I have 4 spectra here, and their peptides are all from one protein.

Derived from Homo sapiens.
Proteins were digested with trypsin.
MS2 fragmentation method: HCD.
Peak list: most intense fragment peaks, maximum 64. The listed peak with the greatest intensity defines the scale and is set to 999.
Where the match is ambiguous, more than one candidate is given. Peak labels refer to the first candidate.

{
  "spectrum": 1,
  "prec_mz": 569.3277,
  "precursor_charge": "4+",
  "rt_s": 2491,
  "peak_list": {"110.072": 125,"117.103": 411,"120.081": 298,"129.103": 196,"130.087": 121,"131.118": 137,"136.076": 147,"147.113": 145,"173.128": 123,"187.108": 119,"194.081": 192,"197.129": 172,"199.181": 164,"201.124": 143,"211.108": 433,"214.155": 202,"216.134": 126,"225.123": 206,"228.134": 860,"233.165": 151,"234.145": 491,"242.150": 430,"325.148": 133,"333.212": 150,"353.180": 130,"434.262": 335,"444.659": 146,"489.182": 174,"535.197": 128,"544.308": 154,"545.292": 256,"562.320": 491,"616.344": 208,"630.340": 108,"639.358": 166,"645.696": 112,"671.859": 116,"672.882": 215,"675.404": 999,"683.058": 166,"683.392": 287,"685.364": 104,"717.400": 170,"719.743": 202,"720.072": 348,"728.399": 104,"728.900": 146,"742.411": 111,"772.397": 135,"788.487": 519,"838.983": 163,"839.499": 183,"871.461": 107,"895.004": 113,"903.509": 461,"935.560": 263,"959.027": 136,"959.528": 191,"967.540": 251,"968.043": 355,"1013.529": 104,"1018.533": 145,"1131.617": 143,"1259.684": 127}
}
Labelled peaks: {"120.08": "imm(F)", "129.10": "y1-H2O", "130.09": "y1-NH3", "147.11": "y1", "173.13": "internal TV-CO", "187.11": "internal SV", "201.12": "internal TV", "211.11": "b2-NH3", "214.16": "internal QI-CO", "216.13": "y2-H2O", "228.13": "b2", "234.15": "y2", "242.15": "internal QI", "333.21": "y3", "434.26": "y4", "544.31": "y5-H2O", "545.29": "y5-NH3", "562.32": "y5", "675.40": "y6", "683.06": "y18+++", "683.39": "y18+++ isotope", "788.49": "y7", "838.98": "y15++", "895.00": "y16-NH3++", "903.51": "y16++", "935.56": "y8", "959.03": "y17-NH3++", "959.53": "y17-NH3++ isotope", "967.54": "y17++", "968.04": "y17++ isotope"}
Likeliest peptide: VQIQESVRGKDVFIIQTVSK
Conf.: almost certain, 99%

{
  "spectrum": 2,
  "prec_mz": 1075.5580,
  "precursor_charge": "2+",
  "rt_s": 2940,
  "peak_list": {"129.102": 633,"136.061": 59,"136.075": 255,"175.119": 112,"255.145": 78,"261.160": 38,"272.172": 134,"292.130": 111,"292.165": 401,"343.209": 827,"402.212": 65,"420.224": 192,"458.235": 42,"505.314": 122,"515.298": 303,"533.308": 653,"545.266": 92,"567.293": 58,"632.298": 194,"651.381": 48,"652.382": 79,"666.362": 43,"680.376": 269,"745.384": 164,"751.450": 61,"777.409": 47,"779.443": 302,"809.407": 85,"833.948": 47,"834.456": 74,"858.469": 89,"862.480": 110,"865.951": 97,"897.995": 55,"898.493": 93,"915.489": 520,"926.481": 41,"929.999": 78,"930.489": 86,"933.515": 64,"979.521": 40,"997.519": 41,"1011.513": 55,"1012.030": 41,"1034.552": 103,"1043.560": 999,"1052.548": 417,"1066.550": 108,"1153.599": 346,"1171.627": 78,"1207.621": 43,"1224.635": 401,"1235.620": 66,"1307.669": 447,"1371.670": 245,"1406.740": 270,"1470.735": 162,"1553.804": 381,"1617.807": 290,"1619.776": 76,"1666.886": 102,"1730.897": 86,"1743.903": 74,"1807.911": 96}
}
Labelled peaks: {"136.08": "imm(Y)", "175.12": "y1", "255.15": "y2-NH3", "261.16": "internal IF", "272.17": "y2", "292.13": "b3", "292.17": "internal YK", "343.21": "y3", "402.21": "b4-H2O", "420.22": "b4", "458.24": "y4", "505.31": "a5", "515.30": "b5-H2O", "533.31": "b5", "545.27": "y5", "632.30": "y6", "652.38": "a6", "680.38": "b6", "745.38": "y7", "751.45": "a7", "777.41": "y15-CH4SO++", "779.44": "b7", "809.41": "y15++", "833.95": "y16-CH4SO++", "834.46": "y16-CH4SO++ isotope", "858.47": "y8", "862.48": "b8-CH4SO", "865.95": "y16++", "898.00": "y17-CH4SO++", "898.49": "y17-CH4SO++ isotope", "915.49": "y9", "926.48": "b8", "930.00": "y17++", "933.52": "b9-CH4SO", "997.52": "b9", "1043.56": "parent-CH4SO++", "1052.55": "y10", "1066.55": "parent-H2O++", "1153.60": "y11", "1171.63": "b11-CH4SO", "1224.64": "y12", "1235.62": "b11", "1307.67": "y13-CH4SO", "1371.67": "y13", "1406.74": "y14-CH4SO", "1470.74": "y14", "1553.80": "y15-CH4SO", "1617.81": "y15", "1666.89": "y16-CH4SO", "1730.90": "y16", "1743.90": "b17-CH4SO", "1807.91": "b17"}
Likeliest peptide: GAYKIFVM[Oxidation]ATHGLLSSDAPR
Conf.: almost certain, 99%

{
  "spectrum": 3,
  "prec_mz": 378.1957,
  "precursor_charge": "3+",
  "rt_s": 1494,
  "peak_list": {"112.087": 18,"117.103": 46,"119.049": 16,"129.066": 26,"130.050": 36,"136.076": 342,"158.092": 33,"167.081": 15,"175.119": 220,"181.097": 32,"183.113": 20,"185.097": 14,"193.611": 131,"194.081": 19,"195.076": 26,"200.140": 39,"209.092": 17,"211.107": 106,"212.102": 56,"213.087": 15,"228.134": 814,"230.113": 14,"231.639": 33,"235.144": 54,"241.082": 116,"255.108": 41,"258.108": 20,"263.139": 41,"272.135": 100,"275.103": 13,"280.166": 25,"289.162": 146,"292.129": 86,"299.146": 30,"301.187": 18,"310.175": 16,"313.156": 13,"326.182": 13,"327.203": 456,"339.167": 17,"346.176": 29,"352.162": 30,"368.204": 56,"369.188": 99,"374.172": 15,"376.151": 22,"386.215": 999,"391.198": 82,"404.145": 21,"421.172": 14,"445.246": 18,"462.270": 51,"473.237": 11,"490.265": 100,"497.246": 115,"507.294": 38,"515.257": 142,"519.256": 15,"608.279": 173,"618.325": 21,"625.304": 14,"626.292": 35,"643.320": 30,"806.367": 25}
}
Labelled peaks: {"112.09": "imm(R-NH3)", "136.08": "imm(Y)", "158.09": "y1-NH3", "175.12": "y1", "185.10": "y3-NH3++", "193.61": "y3++", "200.14": "a2", "211.11": "b2-NH3", "212.10": "internal PN", "228.13": "b2", "230.11": "internal QE-CO", "235.14": "internal VY-CO", "258.11": "internal QE", "263.14": "internal VY", "272.14": "y2-NH3", "289.16": "y2", "292.13": "internal YQ", "310.18": "b3-NH3", "313.16": "y5-H2O++", "327.20": "b3", "368.20": "y3-H2O", "369.19": "y3-NH3", "386.22": "y3", "391.20": "internal QVY", "421.17": "internal YQE", "462.27": "a4", "473.24": "b4-NH3", "490.27": "b4", "497.25": "y4-H2O", "515.26": "y4", "519.26": "internal QVYQ", "618.33": "b5", "625.30": "y5-H2O", "626.29": "y5-NH3", "643.32": "y5"}
Likeliest peptide: VQVYQEPNR
Conf.: almost certain, 99%

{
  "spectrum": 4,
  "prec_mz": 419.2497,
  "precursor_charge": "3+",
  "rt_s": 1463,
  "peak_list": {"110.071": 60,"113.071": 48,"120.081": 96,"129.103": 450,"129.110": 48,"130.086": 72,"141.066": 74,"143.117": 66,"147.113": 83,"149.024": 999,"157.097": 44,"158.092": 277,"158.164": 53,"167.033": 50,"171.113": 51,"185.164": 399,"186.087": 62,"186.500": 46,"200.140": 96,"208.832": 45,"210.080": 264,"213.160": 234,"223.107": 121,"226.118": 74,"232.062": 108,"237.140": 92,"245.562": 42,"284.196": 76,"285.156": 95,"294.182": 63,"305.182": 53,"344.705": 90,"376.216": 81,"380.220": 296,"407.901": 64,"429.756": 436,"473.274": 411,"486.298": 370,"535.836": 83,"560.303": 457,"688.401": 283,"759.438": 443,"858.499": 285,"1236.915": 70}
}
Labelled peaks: {"129.10": "y1-H2O", "130.09": "y1-NH3", "143.12": "internal AV-CO", "147.11": "y1", "158.09": "a2", "171.11": "internal AV", "185.16": "internal VI-CO", "186.09": "b2", "200.14": "y2-H2O", "213.16": "internal VI", "237.14": "y5++", "284.20": "internal AVI", "285.16": "b3", "305.18": "y3", "344.71": "y7++", "376.22": "y4", "380.22": "y8++", "429.76": "y9++", "473.27": "y5", "486.30": "y10++", "535.84": "y11++", "560.30": "y6", "688.40": "y7", "759.44": "y8", "858.50": "y9"}
Likeliest peptide: NAVIVAKSPASAK
Conf.: almost certain, 99%

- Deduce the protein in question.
  Phosphoribosyl pyrophosphate synthase-associated protein 2 (PRPSAP2, O60256).

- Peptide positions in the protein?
  VQVYQEPNR (49-57), VQIQESVRGKDVFIIQTVSK (61-80), NAVIVAKSPASAK (182-194), GAYKIFVMATHGLLSSDAPR (289-308).

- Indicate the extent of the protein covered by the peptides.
  The peptides cover 62 of the 369 residues, i.e. 17%.